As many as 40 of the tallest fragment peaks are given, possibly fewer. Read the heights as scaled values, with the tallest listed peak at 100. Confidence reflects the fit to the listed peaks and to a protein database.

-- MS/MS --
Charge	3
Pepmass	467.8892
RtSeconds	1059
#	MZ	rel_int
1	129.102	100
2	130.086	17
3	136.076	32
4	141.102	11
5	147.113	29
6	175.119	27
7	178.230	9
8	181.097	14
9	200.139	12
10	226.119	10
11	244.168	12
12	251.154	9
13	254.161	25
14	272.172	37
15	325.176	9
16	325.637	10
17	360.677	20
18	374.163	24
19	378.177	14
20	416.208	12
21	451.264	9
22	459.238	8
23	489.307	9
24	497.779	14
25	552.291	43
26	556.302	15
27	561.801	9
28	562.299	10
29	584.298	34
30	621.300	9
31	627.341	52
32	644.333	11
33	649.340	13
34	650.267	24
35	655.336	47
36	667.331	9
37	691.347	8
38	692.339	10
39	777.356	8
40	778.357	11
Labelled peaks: 175.119 [y1], 226.119 [internal AGP], 254.161 [y2-H2O], 272.172 [y2], 325.176 [y7-H3PO4²⁺], 325.637 [y6²⁺], 374.163 [y7²⁺], 416.208 [b4], 552.291 [y6-H3PO4], 556.302 [a6], 584.298 [b6], 627.341 [a7], 649.340 [y7-H3PO4], 650.267 [y6], 655.336 [b7]
Candidate: RMAGPAAPPGGS[+79.9663]PR 90%
Theoretical neutral mass: 1400.6384 Da
Share of listed intensity explained: 48%
Bonds covered: 6 of 13
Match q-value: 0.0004
Source protein: Voltage-dependent P/Q-type calcium channel subunit alpha-1A (Cacna1a, P97445)
Position in protein: 2262-2275
Species: Mus musculus
Precursor neutral mass: 1400.646 Da
Residues the ladder does not order: R1-G4, P5-A6, P9-S12

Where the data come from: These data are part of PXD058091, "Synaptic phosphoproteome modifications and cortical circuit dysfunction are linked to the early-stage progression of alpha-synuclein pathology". The sample originates from Mus musculus. The digestion used trypsin. The spectra come from Orbitrap Fusion Lumos, and fragmentation was by HCD.